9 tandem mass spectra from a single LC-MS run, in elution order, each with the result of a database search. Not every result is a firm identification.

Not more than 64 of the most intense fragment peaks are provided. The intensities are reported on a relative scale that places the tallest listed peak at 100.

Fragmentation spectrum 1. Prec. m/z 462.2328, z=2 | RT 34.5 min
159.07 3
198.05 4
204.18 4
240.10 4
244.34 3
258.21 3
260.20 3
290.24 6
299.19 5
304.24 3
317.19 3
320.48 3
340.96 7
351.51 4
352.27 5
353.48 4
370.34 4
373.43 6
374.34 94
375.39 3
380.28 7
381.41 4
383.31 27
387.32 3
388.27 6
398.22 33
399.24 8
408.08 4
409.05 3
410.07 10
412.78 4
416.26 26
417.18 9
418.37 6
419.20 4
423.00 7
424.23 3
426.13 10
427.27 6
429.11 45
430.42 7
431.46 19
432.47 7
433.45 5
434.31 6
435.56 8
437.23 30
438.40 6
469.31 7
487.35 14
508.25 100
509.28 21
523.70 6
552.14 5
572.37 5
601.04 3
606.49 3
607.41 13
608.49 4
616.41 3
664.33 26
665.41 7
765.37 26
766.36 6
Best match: SATGVAFS[+27.9949]R
P(correct): 90%
Ions assigned: 290.24 y2; 437.23 y3; 508.25 y4; 607.41 y5; 664.33 y6; 765.37 y7; 383.31 y7++; 159.07 b2; 260.20 b3; 317.19 b4; 416.26 b5; 487.35 b6; 374.34 y7-H2O++; 299.19 b4-H2O; 398.22 b5-H2O; 469.31 b6-H2O; 616.41 b7-H2O; 388.27 a5; 399.24 b5-H2O M+1; 417.18 b5 M+1; 438.40 y3 M+1; 509.28 y4 M+1; 608.49 y5 M+1; 665.41 y6 M+1; 766.36 y7 M+1

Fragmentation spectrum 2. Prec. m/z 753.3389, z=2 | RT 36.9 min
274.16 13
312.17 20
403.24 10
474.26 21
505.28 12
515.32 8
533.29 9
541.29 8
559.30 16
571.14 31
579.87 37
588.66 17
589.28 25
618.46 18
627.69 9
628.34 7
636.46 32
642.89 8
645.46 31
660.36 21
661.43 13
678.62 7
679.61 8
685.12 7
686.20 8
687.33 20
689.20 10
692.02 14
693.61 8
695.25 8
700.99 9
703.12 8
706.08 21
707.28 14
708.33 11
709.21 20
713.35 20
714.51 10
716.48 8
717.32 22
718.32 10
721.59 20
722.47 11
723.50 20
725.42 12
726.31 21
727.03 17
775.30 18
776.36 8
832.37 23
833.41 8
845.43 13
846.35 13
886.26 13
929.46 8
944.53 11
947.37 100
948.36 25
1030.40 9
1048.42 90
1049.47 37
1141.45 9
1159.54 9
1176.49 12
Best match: DTLQTN[+0.9840]GDADAEVR
P(correct): 95%
Ions assigned: 274.16 y2; 403.24 y3; 474.26 y4; 589.28 y5; 660.36 y6; 775.30 y7; 832.37 y8; 947.37 y9; 1048.42 y10; 1176.49 y11; 645.46 y12++; 559.30 b5; 1030.40 y10-H2O; 579.87 y11-H2O++; 636.46 y12-H2O++; 312.17 b3-H2O; 541.29 b5-H2O; 713.35 b7-H2O; 714.51 b7-H2O M+1; 776.36 y7 M+1; 833.41 y8 M+1; 948.36 y9 M+1; 1049.47 y10 M+1

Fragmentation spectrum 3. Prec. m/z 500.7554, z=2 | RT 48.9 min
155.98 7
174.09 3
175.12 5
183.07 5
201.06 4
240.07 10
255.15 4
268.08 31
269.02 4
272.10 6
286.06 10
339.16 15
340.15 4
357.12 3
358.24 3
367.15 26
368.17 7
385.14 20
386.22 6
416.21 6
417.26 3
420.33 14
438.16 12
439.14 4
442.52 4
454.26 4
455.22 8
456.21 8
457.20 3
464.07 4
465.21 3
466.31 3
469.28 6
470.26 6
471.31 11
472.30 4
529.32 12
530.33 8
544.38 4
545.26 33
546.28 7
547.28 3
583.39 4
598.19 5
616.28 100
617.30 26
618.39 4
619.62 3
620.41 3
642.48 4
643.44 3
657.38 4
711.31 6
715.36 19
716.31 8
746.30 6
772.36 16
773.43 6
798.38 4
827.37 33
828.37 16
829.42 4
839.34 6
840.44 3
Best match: [+42.0106]-WGVAC[+57.0215]LPR
P(correct): 85%
Runners-up: other - 15%
Ions assigned: 175.12 y1; 272.10 y2; 545.26 y4; 616.28 y5; 715.36 y6; 772.36 y7; 286.06 b2; 456.21 b4; 255.15 y2-NH3; 268.08 b2-H2O; 367.15 b3-H2O; 438.16 b4-H2O; 598.19 b5-H2O; 711.31 b6-H2O; 201.06 a1; 357.12 a3; 798.38 a7; 385.14 b3 or y3; 439.14 b4-H2O M+1; 546.28 y4 M+1; 617.30 y5 M+1; 716.31 y6 M+1; 773.43 y7 M+1

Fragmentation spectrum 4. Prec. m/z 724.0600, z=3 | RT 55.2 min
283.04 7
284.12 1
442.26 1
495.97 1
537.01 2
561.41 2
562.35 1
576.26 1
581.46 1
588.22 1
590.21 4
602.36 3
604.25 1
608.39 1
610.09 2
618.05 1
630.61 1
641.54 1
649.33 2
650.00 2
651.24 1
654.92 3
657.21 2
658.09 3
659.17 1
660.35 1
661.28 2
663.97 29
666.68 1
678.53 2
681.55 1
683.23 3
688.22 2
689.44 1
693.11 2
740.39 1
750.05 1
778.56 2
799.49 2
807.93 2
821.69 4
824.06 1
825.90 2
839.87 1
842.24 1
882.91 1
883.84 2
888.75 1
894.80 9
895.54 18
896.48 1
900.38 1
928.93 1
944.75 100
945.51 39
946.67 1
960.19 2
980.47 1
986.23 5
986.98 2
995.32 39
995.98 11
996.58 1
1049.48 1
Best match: AIQELHGSTALGPRPLFVTY
P(correct): 99%
Ions assigned: 283.04 y2; 895.54 y7; 561.41 b11++; 821.69 b16++; 894.80 b17++; 944.75 b18++; 995.32 b19++; 663.97 b19+++; 986.23 b19-H2O++; 896.48 y7 M+1

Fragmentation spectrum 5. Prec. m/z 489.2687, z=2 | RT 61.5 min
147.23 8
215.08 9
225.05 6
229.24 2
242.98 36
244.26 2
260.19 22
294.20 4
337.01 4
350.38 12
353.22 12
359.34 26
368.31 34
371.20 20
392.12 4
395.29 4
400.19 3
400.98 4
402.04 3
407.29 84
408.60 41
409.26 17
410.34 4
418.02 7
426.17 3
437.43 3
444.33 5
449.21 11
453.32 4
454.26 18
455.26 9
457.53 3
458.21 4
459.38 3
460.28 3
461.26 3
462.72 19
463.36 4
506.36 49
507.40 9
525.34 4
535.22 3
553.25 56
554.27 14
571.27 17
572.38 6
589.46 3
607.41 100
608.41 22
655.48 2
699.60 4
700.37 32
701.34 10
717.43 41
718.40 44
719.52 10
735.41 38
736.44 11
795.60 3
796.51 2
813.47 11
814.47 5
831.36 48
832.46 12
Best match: [+27.9949]-DVQTVFLK
P(correct): 75%
Runners-up: other - 25%
Ions assigned: 147.23 y1; 260.19 y2; 407.29 y3; 506.36 y4; 607.41 y5; 735.41 y6; 368.31 y6++; 242.98 b2; 371.20 b3; 571.27 b5; 718.40 b6; 831.36 b7; 589.46 y5-H2O; 359.34 y6-H2O++; 225.05 b2-H2O; 353.22 b3-H2O; 454.26 b4-H2O; 553.25 b5-H2O; 700.37 b6-H2O; 813.47 b7-H2O; 215.08 a2; 507.40 y4 M+1; 572.38 b5 M+1; 608.41 y5 M+1; 719.52 b6 M+1; 736.44 y6 M+1; 832.46 b7 M+1

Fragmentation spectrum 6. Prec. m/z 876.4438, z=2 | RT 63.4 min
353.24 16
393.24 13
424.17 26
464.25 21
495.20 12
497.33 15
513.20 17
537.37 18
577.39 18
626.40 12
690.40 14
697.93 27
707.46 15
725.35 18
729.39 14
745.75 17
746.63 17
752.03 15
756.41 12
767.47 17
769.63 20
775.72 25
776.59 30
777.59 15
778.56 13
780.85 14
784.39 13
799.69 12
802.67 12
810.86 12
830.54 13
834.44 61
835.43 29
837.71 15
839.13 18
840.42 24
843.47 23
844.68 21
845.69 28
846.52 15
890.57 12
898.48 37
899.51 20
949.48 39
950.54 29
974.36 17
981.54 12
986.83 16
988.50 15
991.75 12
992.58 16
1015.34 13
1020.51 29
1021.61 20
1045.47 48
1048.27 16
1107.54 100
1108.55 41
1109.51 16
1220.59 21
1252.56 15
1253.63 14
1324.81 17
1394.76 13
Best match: SISAGDISADGSLLAFAR at M+1
P(correct): 90%
Ions assigned: 393.24 y3; 464.25 y4; 577.39 y5; 690.40 y6; 834.44 y8; 949.48 y9; 1020.51 y10; 1107.54 y11; 1220.59 y12; 974.36 b11; 513.20 b6-H2O; 784.39 b9-H2O; 835.43 y8 M+1; 950.54 y9 M+1; 1021.61 y10 M+1; 1108.55 y11 M+1

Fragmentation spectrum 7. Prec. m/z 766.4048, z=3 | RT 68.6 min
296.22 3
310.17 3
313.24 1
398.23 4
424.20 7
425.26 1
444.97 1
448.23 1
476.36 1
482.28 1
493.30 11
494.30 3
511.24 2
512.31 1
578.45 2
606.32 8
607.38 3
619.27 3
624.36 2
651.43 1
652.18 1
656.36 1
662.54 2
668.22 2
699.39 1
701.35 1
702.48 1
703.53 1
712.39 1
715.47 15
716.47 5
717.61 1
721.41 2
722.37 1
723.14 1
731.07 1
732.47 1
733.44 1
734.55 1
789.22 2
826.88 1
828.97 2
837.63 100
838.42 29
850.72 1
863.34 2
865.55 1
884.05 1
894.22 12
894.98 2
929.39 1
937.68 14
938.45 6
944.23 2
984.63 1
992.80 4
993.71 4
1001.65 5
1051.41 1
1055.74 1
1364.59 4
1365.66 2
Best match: [+26.0157]-LGVQSIPFPEQLVMIHGDYK
P(correct): 85%
Runners-up: other - 15%
Ions assigned: 310.17 y2; 619.27 y5; 863.34 y7; 715.47 y12++; 837.63 y14++; 894.22 y15++; 937.68 y16++; 1001.65 y17++; 296.22 b3; 424.20 b4; 511.24 b5; 493.30 b5-H2O; 606.32 b6-H2O

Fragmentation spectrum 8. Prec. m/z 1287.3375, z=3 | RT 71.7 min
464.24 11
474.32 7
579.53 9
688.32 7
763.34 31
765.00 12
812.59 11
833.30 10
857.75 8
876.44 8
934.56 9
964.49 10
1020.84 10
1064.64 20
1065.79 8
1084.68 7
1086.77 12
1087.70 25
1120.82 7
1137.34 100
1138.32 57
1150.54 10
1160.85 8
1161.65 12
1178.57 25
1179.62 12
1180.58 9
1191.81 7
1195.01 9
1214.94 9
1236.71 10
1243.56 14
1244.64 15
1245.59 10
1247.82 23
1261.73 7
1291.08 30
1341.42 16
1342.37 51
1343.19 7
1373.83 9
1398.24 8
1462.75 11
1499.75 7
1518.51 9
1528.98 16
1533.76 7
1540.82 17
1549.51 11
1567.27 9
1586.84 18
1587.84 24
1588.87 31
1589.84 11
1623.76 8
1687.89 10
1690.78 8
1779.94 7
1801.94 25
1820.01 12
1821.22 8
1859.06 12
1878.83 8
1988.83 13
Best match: LTPSAPEQIQITPPITPSPC[+57.0215]VVLQLDN[+0.9840]SVPEGMTTK
P(correct): 75%
Runners-up: other - 25%
Ions assigned: 763.34 y7; 1064.64 y10; 1533.76 y14; 1988.83 y18; 1137.34 y21++; 1291.08 y24++; 1398.24 y26++; 1178.57 b11; 1586.84 b15; 1687.89 b16; 1341.42 b25++; 1499.75 b28++; 1549.51 b29++; 1690.78 b32++; 1261.73 b12-H2O; 1588.87 b30-H2O++; 1150.54 a11; 1161.65 b11-NH3 or y11-H2O; 1065.79 y10 M+1

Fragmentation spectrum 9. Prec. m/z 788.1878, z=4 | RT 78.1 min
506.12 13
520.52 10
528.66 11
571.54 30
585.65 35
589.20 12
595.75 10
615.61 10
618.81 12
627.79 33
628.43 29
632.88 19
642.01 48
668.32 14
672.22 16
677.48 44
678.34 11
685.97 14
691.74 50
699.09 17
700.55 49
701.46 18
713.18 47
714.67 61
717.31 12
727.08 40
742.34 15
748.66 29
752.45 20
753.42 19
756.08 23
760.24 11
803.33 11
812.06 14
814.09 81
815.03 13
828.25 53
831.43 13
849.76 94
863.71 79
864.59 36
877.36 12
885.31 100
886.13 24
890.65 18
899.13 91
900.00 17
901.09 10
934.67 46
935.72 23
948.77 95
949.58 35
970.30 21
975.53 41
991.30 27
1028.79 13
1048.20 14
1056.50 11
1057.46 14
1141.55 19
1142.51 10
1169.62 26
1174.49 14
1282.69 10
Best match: no peptide assigned

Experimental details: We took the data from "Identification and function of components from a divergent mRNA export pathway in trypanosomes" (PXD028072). The biological source of the sample is Trypanosoma cruzi Dm28c. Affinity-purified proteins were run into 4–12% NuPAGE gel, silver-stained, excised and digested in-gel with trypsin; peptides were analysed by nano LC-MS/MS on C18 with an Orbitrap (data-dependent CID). The sample: strain: Dm28c; treatment: pull-down bait TcSub2. enzyme=trypsin. The instrument was LTQ Orbitrap XL ETD. MS2 resolution: low (0.5 m/z tolerance).